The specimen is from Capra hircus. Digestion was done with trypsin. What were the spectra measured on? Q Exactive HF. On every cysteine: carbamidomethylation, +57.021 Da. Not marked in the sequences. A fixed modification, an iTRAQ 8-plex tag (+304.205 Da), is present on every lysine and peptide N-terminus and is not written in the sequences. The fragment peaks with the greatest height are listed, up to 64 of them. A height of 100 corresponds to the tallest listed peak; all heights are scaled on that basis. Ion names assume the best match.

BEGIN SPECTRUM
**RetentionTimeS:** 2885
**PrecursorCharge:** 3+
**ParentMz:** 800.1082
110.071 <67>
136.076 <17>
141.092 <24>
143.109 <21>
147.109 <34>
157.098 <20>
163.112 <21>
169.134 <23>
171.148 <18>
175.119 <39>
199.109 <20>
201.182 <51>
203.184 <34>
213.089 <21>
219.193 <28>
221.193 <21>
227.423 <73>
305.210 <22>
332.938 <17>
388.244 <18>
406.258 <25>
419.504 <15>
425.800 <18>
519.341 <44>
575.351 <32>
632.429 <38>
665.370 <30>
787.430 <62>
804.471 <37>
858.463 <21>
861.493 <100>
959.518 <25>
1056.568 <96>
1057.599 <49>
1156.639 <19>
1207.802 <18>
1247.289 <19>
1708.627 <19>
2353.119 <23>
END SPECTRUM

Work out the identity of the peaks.
y1 175.119, internal-PT 199.109, intact tag 305.210, b1 406.258, b2 519.341, y5 575.351, b3 632.429, y7 787.430, b5 804.471, y8 858.463, b6 861.493, y9 959.518, y10 1056.568, b8 1057.599

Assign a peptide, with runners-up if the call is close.
TLLGDGPVVADPTAPN[+0.9840]VTVTR
Match confidence: 98%